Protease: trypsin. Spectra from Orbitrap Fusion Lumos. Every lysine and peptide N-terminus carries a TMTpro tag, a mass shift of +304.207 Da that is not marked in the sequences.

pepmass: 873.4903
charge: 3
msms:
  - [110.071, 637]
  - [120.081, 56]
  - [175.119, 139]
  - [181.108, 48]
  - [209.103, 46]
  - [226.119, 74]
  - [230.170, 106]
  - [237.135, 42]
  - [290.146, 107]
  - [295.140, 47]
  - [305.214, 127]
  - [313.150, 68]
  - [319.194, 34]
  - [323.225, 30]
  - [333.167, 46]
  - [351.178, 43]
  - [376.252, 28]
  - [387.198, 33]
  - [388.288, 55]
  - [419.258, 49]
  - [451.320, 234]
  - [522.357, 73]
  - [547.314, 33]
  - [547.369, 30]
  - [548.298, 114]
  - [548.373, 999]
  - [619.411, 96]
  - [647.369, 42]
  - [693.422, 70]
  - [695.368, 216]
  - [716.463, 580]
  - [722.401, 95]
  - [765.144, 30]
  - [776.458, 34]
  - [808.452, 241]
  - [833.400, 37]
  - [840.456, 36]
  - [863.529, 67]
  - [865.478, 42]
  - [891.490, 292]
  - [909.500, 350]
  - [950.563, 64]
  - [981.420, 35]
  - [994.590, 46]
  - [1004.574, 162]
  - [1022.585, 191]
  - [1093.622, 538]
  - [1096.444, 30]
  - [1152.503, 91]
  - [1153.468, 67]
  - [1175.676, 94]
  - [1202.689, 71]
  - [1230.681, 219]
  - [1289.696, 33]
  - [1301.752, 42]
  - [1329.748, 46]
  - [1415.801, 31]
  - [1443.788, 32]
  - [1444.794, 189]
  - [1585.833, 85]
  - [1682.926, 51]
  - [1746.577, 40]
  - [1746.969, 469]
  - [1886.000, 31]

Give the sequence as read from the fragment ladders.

For precursor m/z 873.4903 and charge 3+: neutral mass 2617.449 Da.

y series, read from the C-terminus, beginning at water plus a proton (19.018):
y1 451.320: +432.302 = K(+304.21)
y2 548.373: +97.053 = P
y3 619.411: +71.038 = A
y4 716.463: +97.052 = P
y5 863.529: +147.066 = F
y6 950.563: +87.034 = S
y8 1175.676: +225.113 = a gap, perhaps P + Q
Remainder from the last y ion to MH+: 1442.78 = an unresolved gap

The b ions, taken from the N-terminus, build up from a proton (1.007):
b1 419.258: +418.251 = N with the terminal +304.21
b2 548.298: +129.040 = E
b3 695.368: +147.070 = F
b4 808.452: +113.084 = L/I
b5 909.500: +101.048 = T
b6 1022.585: +113.085 = L/I
b7 1093.622: +71.037 = A
b8 1230.681: +137.059 = H
b9 1329.748: +99.067 = V
b10 1443.788: +114.040 = N

Reading, N- to C-terminus: NEFLTLAHVN<225.113>SFPAPK (unresolved stretches are given as masses). Any L could be I.

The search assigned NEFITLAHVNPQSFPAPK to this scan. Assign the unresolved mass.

The gap of 225.113 is PQ, calculated 225.111.
The peptide's calculated mass is 2617.451 Da.

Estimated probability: 99%
Marked peaks:
  451.320 y1
  548.373 y2
  619.411 y3
  716.463 y4
  863.529 y5
  950.563 y6
  1175.676 y8
  419.258 b1
  548.298 b2
  695.368 b3
  808.452 b4
  909.500 b5
  1022.585 b6
  1093.622 b7
  1230.681 b8
  1329.748 b9
  1443.788 b10
  722.401 b10++
  891.490 b5-H2O
  1004.574 b6-H2O
  994.590 a6
  1202.689 a8
  1301.752 a9
  1415.801 a10
  181.108 internal AH-CO
  209.103 internal AH
  226.119 internal PQ
  237.135 internal HV
  295.140 internal PQS-H2O
  313.150 internal PQS
  351.178 internal HVN
  110.071 H immonium
  120.081 F immonium
  305.214 tag ion